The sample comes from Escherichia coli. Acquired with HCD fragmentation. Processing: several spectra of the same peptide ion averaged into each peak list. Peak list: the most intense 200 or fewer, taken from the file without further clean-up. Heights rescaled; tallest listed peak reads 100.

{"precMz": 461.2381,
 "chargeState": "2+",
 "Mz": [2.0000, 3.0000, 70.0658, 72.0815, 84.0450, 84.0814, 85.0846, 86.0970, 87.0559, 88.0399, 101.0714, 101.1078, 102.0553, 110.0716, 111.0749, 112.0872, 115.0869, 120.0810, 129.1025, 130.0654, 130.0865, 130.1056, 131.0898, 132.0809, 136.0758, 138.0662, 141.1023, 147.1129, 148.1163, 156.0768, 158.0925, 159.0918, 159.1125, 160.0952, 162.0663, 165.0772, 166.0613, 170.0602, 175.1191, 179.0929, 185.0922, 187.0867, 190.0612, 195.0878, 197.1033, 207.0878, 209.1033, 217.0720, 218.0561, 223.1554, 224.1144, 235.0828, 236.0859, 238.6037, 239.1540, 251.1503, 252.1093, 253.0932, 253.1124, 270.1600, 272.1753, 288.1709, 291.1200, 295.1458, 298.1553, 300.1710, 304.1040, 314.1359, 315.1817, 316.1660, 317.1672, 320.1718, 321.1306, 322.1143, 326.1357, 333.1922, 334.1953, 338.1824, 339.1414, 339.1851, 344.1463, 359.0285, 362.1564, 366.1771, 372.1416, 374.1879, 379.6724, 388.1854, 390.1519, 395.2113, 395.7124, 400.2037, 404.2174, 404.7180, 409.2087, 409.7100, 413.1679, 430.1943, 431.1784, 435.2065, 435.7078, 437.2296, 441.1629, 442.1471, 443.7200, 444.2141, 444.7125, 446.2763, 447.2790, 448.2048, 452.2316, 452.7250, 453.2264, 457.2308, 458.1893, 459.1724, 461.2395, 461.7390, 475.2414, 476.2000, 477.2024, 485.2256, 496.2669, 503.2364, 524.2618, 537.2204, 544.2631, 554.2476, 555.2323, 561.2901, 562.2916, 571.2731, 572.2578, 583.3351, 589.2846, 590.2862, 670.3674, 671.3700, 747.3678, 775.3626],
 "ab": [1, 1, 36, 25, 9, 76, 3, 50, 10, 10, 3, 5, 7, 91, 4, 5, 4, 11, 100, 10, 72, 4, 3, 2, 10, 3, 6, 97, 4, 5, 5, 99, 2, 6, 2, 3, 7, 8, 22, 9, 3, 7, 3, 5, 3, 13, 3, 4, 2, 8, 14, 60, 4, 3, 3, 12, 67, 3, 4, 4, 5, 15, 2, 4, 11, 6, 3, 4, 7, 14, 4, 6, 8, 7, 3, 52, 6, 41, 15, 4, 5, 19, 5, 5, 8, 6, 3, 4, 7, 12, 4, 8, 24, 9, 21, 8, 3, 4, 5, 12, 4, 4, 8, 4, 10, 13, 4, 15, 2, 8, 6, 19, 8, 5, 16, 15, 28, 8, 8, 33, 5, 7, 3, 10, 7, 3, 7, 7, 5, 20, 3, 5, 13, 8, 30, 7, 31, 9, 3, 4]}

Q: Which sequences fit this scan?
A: NHSHLWK
Reliability: confident, 99%

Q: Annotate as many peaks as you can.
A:
m/z 84.0814: K-NH3 immonium
m/z 85.0846: K-NH3 immonium 13C
m/z 86.0970: L/I immonium
m/z 87.0559: a1
m/z 101.1078: K immonium
m/z 110.0716: H immonium
m/z 111.0749: H immonium 13C
m/z 129.1025: y1-H2O
m/z 130.0865: y1-NH3
m/z 130.1056: y1-H2O 13C
m/z 131.0898: y1-NH3 13C
m/z 147.1129: y1
m/z 148.1163: y1 13C
m/z 159.0918: W immonium
m/z 160.0952: W immonium 13C
m/z 223.1554: HL-CO internal
m/z 224.1144: a2
m/z 235.0828: b2-NH3
m/z 236.0859: b2-NH3 13C
m/z 238.6037: b4²⁺
m/z 251.1503: HL internal
m/z 252.1093: b2
m/z 253.1124: b2 13C
m/z 272.1753: LW-CO internal
m/z 295.1458: b5²⁺
m/z 300.1710: LW internal
m/z 315.1817: y2-H2O
m/z 316.1660: y2-NH3
m/z 317.1672: y2-NH3 13C
m/z 320.1718: SHL-H2O internal
m/z 321.1306: b3-H2O
m/z 322.1143: b3-NH3
m/z 333.1922: y2
m/z 334.1953: y2 13C
m/z 338.1824: SHL internal
m/z 339.1414: b3
m/z 339.1851: SHL internal 13C
m/z 344.1463: HSH-H2O internal
m/z 362.1564: HSH internal
m/z 379.6724: b6-NH3²⁺
m/z 388.1854: b6²⁺
m/z 395.2113: y6-H2O²⁺
m/z 395.7124: y6-H2O²⁺ 13C
m/z 404.2174: y6²⁺
m/z 404.7180: y6²⁺ 13C
m/z 437.2296: HLW internal
m/z 446.2763: y3
m/z 447.2790: y3 13C
m/z 448.2048: a4
m/z 452.2316: precursor-H2O²⁺
m/z 452.7250: precursor-NH3²⁺
m/z 453.2264: precursor-NH3²⁺ 13C
m/z 458.1893: b4-H2O
m/z 459.1724: b4-NH3
m/z 461.2395: precursor²⁺
m/z 461.7390: precursor²⁺ 13C
m/z 475.2414: HSHL internal
m/z 476.2000: b4
m/z 477.2024: b4 13C
m/z 524.2618: SHLW internal
m/z 561.2901: a5
m/z 562.2916: a5 13C
m/z 571.2731: b5-H2O
m/z 572.2578: b5-NH3
m/z 583.3351: y4
m/z 589.2846: b5
m/z 590.2862: b5 13C
m/z 670.3674: y5
m/z 671.3700: y5 13C
m/z 747.3678: a6
m/z 775.3626: b6

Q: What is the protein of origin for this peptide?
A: Type II NADH:quinone oxidoreductase (ndh, P00393), residues 42 to 48.

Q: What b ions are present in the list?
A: b2, b3, b4, b5 and b6.